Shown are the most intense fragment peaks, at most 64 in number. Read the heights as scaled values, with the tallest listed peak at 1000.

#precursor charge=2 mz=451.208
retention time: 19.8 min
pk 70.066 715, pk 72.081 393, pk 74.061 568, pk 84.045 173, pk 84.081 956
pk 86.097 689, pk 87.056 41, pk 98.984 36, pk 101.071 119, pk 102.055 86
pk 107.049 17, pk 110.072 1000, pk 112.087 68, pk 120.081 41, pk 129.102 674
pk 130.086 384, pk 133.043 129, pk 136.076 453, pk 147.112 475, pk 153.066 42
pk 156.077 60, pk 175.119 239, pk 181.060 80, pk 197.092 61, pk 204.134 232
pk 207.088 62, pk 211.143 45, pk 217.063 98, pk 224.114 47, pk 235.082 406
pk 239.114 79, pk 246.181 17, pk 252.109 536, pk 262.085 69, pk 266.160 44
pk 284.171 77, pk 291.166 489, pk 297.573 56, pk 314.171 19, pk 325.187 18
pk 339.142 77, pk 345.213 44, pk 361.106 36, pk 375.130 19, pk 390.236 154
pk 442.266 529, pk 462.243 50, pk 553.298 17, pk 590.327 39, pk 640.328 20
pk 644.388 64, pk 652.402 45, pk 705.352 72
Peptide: M[Oxidation]NSYVSGK (secure, 99%)
Formula: C37H60N10O14S | Monoisotopic mass: 900.4011 Da | Explained intensity: 40% | Cleavages seen: 6 of 7 | Neutral mass: 900.401 Da | Order taken from the database: M1-N2
Ions assigned: {"y1": 147.112, "y2": 204.134, "y3": 291.166, "y4": 390.236, "y5": 553.298, "y6": 640.328, "b2": 262.085, "y1-18": 129.102, "y1-17": 130.086, "Imm-V": 72.081, "Imm-K-17": 84.081, "Imm-N": 87.056, "Imm-Y": 136.076}

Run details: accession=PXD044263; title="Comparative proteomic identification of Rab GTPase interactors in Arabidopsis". Species sampled: Arabidopsis thaliana. The protease here was trypsin. Run on Q Exactive.